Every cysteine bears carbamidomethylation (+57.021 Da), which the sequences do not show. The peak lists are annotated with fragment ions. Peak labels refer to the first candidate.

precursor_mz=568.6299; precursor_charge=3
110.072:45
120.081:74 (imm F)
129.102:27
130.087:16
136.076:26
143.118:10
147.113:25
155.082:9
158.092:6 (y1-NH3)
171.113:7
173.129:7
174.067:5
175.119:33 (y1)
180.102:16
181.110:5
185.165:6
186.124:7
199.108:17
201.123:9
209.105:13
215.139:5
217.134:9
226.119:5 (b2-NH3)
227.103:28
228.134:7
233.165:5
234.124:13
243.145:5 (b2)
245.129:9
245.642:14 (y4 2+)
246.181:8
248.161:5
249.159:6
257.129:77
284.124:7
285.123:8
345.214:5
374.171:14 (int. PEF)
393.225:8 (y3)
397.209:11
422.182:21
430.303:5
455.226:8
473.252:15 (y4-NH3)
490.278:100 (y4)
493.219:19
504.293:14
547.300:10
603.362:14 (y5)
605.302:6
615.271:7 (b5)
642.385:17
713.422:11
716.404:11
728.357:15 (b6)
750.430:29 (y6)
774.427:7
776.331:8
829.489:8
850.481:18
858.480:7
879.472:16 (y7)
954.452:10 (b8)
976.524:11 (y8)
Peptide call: NKQEDLPEFIPFAR (confidence 99%)
Modifications: none; Monoisotopic mass: 1702.8679 Da; Explained intensity: 38%

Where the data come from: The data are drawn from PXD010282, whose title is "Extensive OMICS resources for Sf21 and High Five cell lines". The study's record names Spodoptera frugiperda and Trichoplusia ni. Sample details: strain: Sf21; material: cells; extract: tryptic peptides, high pH reversed-phase prefractionated; method: MaxQuant Andromeda peak list, HCD FTMS. enzyme=trypsin. Multiply charged fragments may be listed at their singly charged m/z, since the data were charge-deconvoluted.